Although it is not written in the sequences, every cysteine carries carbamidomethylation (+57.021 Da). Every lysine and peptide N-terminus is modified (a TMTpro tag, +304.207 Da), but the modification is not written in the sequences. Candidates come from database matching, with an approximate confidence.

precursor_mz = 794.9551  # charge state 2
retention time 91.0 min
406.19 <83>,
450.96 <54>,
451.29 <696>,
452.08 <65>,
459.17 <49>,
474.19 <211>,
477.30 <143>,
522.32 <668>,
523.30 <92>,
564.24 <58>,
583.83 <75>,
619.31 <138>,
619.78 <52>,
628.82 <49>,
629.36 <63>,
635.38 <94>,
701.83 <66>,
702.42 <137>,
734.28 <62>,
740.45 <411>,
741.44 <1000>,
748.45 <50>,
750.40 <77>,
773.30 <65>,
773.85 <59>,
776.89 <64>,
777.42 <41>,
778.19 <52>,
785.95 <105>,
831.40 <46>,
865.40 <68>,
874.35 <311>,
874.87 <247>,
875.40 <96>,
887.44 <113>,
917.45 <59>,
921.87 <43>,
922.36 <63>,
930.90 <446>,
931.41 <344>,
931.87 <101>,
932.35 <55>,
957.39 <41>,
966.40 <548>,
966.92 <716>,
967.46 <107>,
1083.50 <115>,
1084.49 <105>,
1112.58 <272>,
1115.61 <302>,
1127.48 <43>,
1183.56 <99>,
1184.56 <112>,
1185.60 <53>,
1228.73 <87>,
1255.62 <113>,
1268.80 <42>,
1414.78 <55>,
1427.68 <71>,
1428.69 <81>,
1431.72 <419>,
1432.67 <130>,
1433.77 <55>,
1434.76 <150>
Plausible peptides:
#1 TAPAIELDLWR, high
Mods: only the fixed ones | Formula: C67[13C]7H118N16[15N]2O20 | Monoisotopic mass: 1587.8945 Da | Share of listed intensity explained: 20% | Bond coverage: 7 of 10 | Species: Streptomyces formicae | Order not fixed by the main ion series: P3-I5, L7-D8
Marked peaks: y3 = 474.19, y5 = 702.42, y6 = 831.40, y9 = 1112.58, y10 = 1183.56, b1 = 406.19, b2 = 477.30, b6 = 887.44, b8 = 1115.61, b9 = 1228.73, b10 = 1414.78, b2-H2O = 459.17, b5-H2O = 740.45, precursor-H2O++ = 785.95

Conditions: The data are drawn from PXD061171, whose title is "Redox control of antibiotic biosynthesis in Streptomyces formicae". Species of origin: Streptomyces formicae. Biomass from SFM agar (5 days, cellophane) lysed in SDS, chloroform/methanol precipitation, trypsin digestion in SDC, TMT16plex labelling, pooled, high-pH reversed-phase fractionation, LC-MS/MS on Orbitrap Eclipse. The sample: material: whole-cell biomass; medium: SFM agar; time: 5 days growth. Enzyme: trypsin. Which instrument and fragmentation? Orbitrap Eclipse and CID. The fragment scans are low resolution (about ±0.5 m/z).